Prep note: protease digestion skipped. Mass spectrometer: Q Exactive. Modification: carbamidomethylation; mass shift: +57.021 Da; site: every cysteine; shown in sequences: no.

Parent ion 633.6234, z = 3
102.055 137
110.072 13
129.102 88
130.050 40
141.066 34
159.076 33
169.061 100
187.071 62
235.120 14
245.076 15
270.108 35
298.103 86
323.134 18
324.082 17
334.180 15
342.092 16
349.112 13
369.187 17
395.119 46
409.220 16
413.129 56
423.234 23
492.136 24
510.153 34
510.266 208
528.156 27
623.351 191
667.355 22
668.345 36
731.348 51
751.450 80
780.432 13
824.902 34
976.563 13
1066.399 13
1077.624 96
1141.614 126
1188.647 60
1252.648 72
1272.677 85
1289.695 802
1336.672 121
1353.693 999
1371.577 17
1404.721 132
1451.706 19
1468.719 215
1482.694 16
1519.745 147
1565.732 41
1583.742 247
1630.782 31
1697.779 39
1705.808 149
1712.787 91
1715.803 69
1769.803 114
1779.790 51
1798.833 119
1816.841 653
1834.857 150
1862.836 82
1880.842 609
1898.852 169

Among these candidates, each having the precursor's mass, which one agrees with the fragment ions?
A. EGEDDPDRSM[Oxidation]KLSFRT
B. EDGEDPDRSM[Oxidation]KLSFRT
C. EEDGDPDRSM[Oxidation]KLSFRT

Candidate A: EGEDDPDRSM[Oxidation]KLSFRT. Match counts for b and y ions: 12 for A, 10 for B and 9 for C.

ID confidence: 0.99
Peak identities: 423.234 y3+ | 510.266 y4+ | 623.351 y5+ | 751.450 y6+ | 1141.614 y9+ | 1353.693 y11+ | 1468.719 y12+ | 1583.742 y13+ | 1712.787 y14+ | 1769.803 y15+ | 187.071 b2+ | 1779.790 b15+ | 1077.624 y9-CH4SO+ | 1289.695 y11-CH4SO+ | 1336.672 y11-NH3+ | 668.345 y11-H2O++ | 1404.721 y12-CH4SO+ | 1451.706 y12-NH3+ | 1519.745 y13-CH4SO+ | 1565.732 y13-H2O+ | 1705.808 y15-CH4SO+ | 169.061 b2-H2O+ | 298.103 b3-H2O+ | 413.129 b4-H2O+ | 528.156 b5-H2O+ | 1371.577 b12-H2O+ | 1715.803 b15-CH4SO+ | 102.055 a1+ | 159.076 a2+ | 1898.852 precursor+ | 245.076 int ED | 369.187 int PDR | 731.348 int PDRSM[Oxidation]K